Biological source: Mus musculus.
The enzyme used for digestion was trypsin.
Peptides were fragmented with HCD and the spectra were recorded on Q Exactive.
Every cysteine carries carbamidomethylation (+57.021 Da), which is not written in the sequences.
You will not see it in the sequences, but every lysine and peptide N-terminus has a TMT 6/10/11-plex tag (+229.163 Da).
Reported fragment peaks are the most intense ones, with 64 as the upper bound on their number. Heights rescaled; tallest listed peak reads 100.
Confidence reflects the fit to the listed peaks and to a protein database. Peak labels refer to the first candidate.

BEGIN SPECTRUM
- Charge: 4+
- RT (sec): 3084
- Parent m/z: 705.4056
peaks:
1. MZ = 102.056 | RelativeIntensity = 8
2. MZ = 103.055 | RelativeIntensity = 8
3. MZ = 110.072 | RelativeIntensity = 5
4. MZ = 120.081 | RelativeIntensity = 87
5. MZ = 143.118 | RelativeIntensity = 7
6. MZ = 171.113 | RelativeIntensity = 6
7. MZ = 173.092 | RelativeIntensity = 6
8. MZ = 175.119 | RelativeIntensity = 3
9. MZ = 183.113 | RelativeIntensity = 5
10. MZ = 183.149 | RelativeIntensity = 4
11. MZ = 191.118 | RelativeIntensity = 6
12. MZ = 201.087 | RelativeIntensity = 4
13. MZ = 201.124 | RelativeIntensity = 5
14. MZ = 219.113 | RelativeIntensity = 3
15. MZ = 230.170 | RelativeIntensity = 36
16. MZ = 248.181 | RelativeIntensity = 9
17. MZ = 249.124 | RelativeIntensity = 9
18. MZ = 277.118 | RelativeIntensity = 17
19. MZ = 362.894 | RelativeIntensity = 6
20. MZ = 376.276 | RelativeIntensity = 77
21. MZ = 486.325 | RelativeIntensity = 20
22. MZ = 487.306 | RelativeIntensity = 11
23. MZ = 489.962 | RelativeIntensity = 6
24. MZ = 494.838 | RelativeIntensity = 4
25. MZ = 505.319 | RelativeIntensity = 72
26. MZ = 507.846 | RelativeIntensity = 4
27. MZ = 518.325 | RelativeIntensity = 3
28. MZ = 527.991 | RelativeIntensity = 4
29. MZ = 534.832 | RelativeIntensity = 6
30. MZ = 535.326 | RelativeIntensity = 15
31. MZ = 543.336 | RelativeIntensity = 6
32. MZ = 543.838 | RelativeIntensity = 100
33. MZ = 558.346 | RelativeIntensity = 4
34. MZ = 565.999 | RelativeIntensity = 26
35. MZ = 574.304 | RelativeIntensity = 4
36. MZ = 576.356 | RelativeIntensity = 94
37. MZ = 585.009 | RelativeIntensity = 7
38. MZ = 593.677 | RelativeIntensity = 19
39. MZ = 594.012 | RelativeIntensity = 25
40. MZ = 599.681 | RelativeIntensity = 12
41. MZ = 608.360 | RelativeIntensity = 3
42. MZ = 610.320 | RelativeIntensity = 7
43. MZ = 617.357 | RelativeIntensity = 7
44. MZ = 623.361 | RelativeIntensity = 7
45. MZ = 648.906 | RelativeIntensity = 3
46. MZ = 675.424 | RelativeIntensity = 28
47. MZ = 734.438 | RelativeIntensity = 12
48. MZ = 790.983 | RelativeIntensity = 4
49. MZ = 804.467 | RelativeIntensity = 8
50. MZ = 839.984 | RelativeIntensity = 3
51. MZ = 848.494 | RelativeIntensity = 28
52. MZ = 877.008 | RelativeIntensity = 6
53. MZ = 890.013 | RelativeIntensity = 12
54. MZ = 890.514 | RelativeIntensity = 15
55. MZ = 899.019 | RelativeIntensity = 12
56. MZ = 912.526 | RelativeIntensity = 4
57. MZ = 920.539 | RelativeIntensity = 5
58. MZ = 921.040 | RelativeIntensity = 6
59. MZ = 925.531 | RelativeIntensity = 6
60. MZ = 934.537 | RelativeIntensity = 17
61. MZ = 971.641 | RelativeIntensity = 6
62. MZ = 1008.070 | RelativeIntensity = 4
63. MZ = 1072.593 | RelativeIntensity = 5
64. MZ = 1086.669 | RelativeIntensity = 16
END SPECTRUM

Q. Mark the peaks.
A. b5²⁺ at 543.838, y3 at 576.356, F immonium at 120.081, y1 at 376.276, y2 at 505.319, tag ion at 230.170, y4 at 675.424, b11²⁺ at 848.494, b11³⁺ at 565.999, b4²⁺ at 486.325, int. FE at 277.118, b13²⁺ at 934.537, b5 at 1086.669, b12-H2O²⁺+i at 890.514, b5-NH3²⁺ at 535.326, b9²⁺ at 734.438, b12-H2O²⁺ at 890.013, b12³⁺ at 599.681, b12²⁺ at 899.019, y2-H2O at 487.306, int. FE-CO at 249.124, y5 at 804.467, E immonium at 102.056, int. IG-CO at 143.118, b13³⁺ at 623.361, int. PIGNLN[Deamidated] at 610.320, b5-H2O²⁺ at 534.832, b5³⁺ at 362.894, int. AF-CO at 191.118, b4 at 971.641, int. IG at 171.113, b9³⁺ at 489.962, b13-H2O²⁺ at 925.531, int. TA at 173.092, b15²⁺ at 1072.593, b10²⁺ at 790.983, int. AE at 201.087, b14²⁺ at 1008.070, y3-H2O at 558.346, int. AF at 219.113, b11-NH3²⁺ at 839.984, b7²⁺ at 648.906

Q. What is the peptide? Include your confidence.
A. LRKDDPIGNLN[Deamidated]TAFEVAEK, very high

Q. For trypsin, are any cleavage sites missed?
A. 2 found, after R2 and K3.